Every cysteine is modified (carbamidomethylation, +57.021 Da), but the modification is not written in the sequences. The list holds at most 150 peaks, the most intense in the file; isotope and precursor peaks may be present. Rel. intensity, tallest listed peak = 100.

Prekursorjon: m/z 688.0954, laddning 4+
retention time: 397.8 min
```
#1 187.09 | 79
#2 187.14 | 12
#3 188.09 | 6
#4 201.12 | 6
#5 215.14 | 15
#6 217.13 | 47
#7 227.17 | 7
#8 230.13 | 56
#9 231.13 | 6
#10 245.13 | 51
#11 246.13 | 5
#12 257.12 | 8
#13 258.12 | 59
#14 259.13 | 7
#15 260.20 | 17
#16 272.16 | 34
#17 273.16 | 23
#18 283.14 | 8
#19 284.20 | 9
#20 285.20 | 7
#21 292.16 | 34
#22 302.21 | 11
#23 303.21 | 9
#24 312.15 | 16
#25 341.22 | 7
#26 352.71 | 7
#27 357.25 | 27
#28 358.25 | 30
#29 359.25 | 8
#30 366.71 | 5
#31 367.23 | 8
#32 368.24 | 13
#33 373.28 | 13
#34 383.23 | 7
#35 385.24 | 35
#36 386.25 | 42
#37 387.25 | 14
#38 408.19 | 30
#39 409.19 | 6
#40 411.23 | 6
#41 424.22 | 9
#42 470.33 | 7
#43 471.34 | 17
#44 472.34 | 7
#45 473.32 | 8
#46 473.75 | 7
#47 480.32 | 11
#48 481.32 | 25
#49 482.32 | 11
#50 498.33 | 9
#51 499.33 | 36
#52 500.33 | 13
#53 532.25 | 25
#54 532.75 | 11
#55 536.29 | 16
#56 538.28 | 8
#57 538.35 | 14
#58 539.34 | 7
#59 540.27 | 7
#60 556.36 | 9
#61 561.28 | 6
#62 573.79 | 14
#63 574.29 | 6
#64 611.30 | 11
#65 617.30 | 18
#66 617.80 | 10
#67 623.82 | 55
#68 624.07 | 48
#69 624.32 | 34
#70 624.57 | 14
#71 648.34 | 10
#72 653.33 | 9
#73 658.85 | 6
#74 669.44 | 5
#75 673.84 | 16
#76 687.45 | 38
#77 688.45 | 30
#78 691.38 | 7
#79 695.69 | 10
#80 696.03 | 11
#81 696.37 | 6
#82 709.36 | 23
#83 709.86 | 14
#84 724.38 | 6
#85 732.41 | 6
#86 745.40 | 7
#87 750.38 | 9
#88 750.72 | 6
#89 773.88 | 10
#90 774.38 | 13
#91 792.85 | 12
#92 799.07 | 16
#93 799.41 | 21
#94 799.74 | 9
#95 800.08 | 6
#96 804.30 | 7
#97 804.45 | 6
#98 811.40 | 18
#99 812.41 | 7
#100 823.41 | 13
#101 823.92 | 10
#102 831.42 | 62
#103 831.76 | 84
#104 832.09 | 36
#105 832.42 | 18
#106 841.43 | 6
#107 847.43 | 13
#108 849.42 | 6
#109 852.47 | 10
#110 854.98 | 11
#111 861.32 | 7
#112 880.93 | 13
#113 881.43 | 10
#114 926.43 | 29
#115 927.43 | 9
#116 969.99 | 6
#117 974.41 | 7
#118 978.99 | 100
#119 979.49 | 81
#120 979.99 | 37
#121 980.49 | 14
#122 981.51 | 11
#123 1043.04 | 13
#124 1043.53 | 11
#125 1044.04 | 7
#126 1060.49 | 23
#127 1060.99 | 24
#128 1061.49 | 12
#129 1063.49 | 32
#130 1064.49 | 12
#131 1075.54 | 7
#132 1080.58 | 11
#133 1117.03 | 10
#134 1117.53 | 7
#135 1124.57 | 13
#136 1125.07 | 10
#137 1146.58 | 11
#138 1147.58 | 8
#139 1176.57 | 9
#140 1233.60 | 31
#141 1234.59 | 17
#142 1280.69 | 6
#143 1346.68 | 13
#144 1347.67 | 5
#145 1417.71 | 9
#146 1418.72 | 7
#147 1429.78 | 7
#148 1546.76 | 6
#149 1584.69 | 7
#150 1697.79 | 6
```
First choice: AWPFYKPVDVEALGLHDYCDIIK
Probability: 99%
Chemical formula: C130H189N29O35S; Calculated monoisotopic mass: 2748.3622 Da; Mass error: -3.5 ppm; Matched intensity: 55%; Species: Homo sapiens; Precursor neutral mass: 2748.352 Da
Matched peaks: 260.20 y2 | 373.28 y3 | 187.14 y3(2+) | 648.34 y5 | 811.40 y6 | 926.43 y7 | 1063.49 y8 | 532.25 y8(2+) | 1176.57 y9 | 1233.60 y10 | 617.30 y10(2+) | 1346.68 y11 | 673.84 y11(2+) | 1417.71 y12 | 709.36 y12(2+) | 1546.76 y13 | 773.88 y13(2+) | 823.41 y14(2+) | 880.93 y15(2+) | 978.99 y17(2+) | 1043.04 y18(2+) | 695.69 y18(3+) | 1124.57 y19(2+) | 799.07 y20(3+) | 831.42 y21(3+) | 623.82 y21(4+) | 258.12 b2 | 969.99 b17(2+) | 750.38 b13-NH3(2+) | 230.13 a2 | 284.20 int(LGL) | 312.15 int(PVD) | 408.19 int(PFY) | 411.23 int(PVDV) | 536.29 int(PFYK) | 540.27 int(PVDVE) | 611.30 int(PVDVEA) | 732.41 int(PFYKPV) | 231.13 a2 13C | 259.13 b2 13C | 409.19 int(PFY) 13C | 532.75 y8(2+) 13C | 617.80 y10(2+) 13C | 624.07 y21(4+) 13C | 624.32 y21(4+) 13C2 | 624.57 y21(4+) 13C3 | 696.03 y18(3+) 13C | 709.86 y12(2+) 13C | 774.38 y13(2+) 13C | 799.41 y20(3+) 13C | 799.74 y20(3+) 13C2 | 800.08 y20(3+) 13C3 | 812.41 y6 13C | 823.92 y14(2+) 13C | 831.76 y21(3+) 13C | 832.09 y21(3+) 13C2 | 832.42 y21(3+) 13C3 | 881.43 y15(2+) 13C | 927.43 y7 13C | 979.49 y17(2+) 13C | 979.99 y17(2+) 13C2 | 980.49 y17(2+) 13C3 | 1043.53 y18(2+) 13C | 1044.04 y18(2+) 13C2 | 1064.49 y8 13C | 1125.07 y19(2+) 13C | 1418.72 y12 13C

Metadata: Origin (species): Homo sapiens. Recorded for this sample: material: cell lysate tryptic digest; method: 1D RP UHPLC-MS/MS, 600 min gradient. Which fragmentation method? HCD.